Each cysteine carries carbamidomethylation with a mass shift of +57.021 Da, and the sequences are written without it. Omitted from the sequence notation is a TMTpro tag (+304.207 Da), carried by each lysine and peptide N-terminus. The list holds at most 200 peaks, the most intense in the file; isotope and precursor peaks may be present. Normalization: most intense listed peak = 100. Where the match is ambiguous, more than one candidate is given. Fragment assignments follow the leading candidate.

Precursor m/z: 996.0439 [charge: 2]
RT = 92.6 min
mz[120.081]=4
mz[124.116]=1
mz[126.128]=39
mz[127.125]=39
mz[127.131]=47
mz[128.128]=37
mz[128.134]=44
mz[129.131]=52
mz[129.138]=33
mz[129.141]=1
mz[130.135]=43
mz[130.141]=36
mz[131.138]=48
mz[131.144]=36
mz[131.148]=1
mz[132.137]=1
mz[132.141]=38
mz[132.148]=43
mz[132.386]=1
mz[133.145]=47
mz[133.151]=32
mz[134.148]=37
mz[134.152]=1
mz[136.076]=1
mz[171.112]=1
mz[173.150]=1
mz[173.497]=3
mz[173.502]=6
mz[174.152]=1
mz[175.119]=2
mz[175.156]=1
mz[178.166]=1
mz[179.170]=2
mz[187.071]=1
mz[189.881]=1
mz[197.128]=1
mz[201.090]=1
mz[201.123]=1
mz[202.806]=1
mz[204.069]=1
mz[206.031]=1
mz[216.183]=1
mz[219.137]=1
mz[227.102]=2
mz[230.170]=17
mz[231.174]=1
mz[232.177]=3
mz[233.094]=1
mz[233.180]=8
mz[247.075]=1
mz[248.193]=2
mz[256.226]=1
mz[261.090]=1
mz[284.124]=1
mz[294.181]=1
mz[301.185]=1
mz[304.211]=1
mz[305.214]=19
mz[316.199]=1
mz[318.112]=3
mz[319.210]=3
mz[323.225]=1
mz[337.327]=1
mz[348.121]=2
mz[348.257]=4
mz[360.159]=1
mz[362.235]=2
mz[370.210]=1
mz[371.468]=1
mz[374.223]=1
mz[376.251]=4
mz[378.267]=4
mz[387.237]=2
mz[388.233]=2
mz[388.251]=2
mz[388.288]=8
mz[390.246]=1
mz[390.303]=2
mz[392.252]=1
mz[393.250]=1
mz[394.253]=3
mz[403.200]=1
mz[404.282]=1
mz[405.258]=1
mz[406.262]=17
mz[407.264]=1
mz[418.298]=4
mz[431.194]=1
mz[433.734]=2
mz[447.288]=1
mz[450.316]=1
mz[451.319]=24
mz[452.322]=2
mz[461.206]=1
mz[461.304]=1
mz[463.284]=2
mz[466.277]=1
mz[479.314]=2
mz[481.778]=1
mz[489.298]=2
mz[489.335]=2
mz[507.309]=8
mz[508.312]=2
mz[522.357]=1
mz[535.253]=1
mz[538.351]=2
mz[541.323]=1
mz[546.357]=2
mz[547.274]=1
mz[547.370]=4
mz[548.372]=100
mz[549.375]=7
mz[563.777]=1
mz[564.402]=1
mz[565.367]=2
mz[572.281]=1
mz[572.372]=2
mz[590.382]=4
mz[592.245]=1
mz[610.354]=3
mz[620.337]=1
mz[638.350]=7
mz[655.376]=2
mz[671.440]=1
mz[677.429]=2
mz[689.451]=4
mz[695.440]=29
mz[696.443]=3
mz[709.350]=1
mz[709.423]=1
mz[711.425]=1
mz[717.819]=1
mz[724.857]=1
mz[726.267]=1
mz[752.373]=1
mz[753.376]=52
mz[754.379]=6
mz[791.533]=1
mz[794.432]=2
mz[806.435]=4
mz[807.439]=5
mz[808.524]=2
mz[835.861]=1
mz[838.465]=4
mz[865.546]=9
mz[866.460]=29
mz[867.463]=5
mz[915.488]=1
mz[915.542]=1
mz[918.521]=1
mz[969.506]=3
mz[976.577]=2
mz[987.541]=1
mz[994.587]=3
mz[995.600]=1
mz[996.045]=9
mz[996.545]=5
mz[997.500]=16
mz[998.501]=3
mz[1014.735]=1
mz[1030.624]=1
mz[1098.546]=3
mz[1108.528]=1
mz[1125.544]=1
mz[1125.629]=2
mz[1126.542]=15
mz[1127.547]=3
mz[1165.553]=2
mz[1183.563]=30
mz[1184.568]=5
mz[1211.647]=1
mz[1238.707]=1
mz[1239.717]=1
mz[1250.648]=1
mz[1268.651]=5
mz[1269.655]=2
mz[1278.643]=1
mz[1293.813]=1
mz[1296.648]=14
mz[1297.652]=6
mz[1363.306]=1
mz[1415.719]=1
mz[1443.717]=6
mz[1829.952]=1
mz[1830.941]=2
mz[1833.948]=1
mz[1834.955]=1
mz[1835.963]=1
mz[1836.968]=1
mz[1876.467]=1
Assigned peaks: {"548.372": "y2", "129.131": "tag reporter", "753.376": "b4", "131.138": "tag reporter", "133.145": "tag reporter", "127.131": "tag reporter", "128.134": "tag reporter", "132.148": "tag reporter", "130.135": "tag reporter", "126.128": "tag reporter", "127.125": "tag reporter", "132.141": "tag reporter", "128.128": "tag reporter", "134.148": "tag reporter", "130.141": "tag reporter", "131.144": "tag reporter", "129.138": "tag reporter", "133.151": "tag reporter", "1183.563": "b8", "695.440": "y3", "866.460": "b5", "451.319": "y1", "305.214": "cleaved tag", "406.262": "b1", "1126.542": "b7", "1296.648": "b9", "996.045": "parent 2+", "865.546": "y5", "507.309": "b2", "638.350": "b3", "549.375": "y2 iso1", "1443.717": "b10", "1297.652": "b9 iso1", "754.379": "b4 iso1", "1268.651": "a9", "1184.568": "b8 iso1", "996.545": "parent 2+ iso1", "867.463": "b5 iso1", "838.465": "a5", "120.081": "imm F", "378.267": "a1", "696.443": "y3 iso1", "1127.547": "b7 iso1", "318.112": "internal MEG", "1098.546": "a7", "610.354": "a3", "1125.629": "y7", "808.524": "y4", "452.322": "y1 iso1", "677.429": "y3-H2O", "348.121": "internal TMD", "1165.553": "b8-H2O", "976.577": "y6-H2O", "508.312": "b2 iso1", "1269.655": "a9 iso1", "489.298": "b2-H2O", "479.314": "a2", "1238.707": "y8", "171.112": "internal GI", "1415.719": "a10", "1108.528": "b7-H2O", "620.337": "b3-H2O", "431.194": "internal LMEG", "1278.643": "b9-H2O", "407.264": "b1 iso1", "261.090": "internal ME", "461.206": "internal TMDL", "1239.717": "y8 iso1", "247.075": "internal MD", "129.141": "tag reporter", "360.159": "internal MDL", "134.152": "tag reporter", "187.071": "internal EG", "233.094": "internal TM", "132.137": "tag reporter", "131.148": "tag reporter"}
Top hit: TTMDLMEGIFPK
Estimated confidence: confident
Other possibilities: n/a
Mods: only the fixed ones; Precursor error: -1.6 ppm; Share of listed intensity explained: 84%; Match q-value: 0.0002; Taxon: Rattus norvegicus; Observed mass: 1990.073 Da

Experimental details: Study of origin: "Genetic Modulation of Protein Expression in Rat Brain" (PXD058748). The sample analysed here came from Rattus norvegicus. Recorded for this sample: material: whole brain. The proteins had been digested by trypsin. Instrument: Orbitrap Fusion, HCD.